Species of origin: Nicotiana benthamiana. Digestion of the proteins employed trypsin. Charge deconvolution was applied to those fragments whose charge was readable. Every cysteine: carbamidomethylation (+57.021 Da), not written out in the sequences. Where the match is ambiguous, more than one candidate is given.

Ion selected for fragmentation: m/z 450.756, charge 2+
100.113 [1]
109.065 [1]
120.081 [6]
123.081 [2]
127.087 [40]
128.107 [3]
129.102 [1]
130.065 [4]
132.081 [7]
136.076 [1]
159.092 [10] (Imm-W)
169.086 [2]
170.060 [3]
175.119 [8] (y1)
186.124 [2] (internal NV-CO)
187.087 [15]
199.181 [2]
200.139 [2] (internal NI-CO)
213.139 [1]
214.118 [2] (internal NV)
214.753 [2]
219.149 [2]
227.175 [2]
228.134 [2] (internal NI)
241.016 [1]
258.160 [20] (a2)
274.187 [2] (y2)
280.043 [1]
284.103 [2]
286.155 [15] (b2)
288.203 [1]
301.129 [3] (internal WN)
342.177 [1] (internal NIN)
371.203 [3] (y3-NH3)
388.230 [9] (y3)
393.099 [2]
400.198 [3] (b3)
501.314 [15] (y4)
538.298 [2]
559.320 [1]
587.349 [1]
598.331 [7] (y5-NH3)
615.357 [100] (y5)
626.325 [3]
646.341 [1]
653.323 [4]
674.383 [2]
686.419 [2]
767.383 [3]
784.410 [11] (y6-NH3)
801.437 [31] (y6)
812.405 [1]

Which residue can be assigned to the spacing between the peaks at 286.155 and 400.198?
With a residue mass of 114.043, asparagine (N) matches the gap of 114.043.

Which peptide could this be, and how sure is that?
VWNINVR (confidence 0.99)

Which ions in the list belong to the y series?
y1, y2, y3, y4, y5 and y6.